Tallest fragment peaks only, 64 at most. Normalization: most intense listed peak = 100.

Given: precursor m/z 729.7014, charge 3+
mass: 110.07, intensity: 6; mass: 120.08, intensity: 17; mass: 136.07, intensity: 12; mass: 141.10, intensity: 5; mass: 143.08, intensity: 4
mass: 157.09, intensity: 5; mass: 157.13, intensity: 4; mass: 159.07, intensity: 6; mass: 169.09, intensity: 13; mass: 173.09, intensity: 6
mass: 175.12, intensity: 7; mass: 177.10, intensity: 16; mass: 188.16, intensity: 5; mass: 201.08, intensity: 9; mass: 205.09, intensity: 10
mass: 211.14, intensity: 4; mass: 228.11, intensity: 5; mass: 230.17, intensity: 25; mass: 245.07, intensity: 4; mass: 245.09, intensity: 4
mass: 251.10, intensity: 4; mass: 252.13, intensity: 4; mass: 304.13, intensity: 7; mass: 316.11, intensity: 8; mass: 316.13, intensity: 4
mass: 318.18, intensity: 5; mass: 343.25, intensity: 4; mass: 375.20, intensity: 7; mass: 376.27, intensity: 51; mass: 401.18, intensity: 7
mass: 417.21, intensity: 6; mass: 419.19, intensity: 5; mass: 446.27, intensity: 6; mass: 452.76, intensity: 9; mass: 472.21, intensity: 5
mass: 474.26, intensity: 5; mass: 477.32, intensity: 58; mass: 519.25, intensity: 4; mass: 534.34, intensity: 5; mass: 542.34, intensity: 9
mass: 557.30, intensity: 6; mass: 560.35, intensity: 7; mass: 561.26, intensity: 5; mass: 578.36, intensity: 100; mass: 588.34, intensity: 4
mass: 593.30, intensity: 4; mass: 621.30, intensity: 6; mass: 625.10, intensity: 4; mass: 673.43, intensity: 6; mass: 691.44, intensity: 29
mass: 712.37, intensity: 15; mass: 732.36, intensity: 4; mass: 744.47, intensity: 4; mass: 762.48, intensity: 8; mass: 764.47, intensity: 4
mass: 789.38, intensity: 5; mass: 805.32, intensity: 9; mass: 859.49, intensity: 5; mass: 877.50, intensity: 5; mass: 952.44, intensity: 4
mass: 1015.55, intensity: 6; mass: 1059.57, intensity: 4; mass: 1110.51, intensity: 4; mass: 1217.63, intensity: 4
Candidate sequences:
* GFLGVM[+15.9949]PAYSAAEDALTTK[+229.1629] (99%)
Modified residues: oxidation on M6 and a TMT 6/10/11-plex tag on K19 | Chemical formula: C95[13C]4H156N21[15N]O31S | Monoisotopic mass: 2186.1132 Da | Precursor error: -14.1 ppm | Share of listed intensity explained: 81% | Cleavages seen: 14 of 18 | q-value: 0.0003 | From protein: Ketimine reductase mu-crystallin (Crym, O54983) | Residues: 57-75 | Measured neutral mass: 2186.082 Da
Identified fragments:
578.36: y3
477.32: y2
376.27: y1
691.44: y4
230.17: cleaved tag
120.08: immonium F
177.10: a2
169.09: int. PA
136.07: immonium Y
205.09: b2
201.08: int. AE
762.48: y5
316.11: int. AED
375.20: b4
560.35: y3-H2O
304.13: int. GVM[+15.9949]
401.18: int. GVM[+15.9949]P
417.21: int. LGVM[+15.9949]
173.09: int. AE-CO
673.43: y4-H2O
446.27: a5
621.30: b6
557.30: b6-CH4SO
159.07: int. SA
859.49: y6-H2O
157.09: int. GV
561.26: int. PAYSAA
474.26: b5
318.18: b3
419.19: int. PAYS
877.50: y6
141.10: int. PA-CO
789.38: b8
245.07: int. ED
316.13: int. M[+15.9949]PA
1110.51: b11
1217.63: y10-H2O
593.30: a6
1059.57: y8-H2O
245.09: int. M[+15.9949]P
143.08: int. AA
251.10: int. YS
744.47: y5-H2O
952.44: b9

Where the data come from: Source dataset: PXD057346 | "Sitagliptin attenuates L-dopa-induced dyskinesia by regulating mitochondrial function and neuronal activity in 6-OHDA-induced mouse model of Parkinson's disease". organism=Mus musculus. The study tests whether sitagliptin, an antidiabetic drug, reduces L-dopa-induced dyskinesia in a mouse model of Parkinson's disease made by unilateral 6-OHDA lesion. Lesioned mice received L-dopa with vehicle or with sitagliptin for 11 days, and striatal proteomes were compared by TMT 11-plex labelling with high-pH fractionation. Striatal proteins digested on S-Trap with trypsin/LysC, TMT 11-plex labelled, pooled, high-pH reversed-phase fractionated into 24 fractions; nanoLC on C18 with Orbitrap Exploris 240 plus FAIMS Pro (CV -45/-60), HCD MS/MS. Conditions of this sample: run type: fraction series; material: striatum; mixed conditions: vehicle + L-dopa and sitagliptin + L-dopa; fraction: fraction 01. Cleavage enzyme: trypsin. Run on Orbitrap Exploris 240, fragmented with HCD.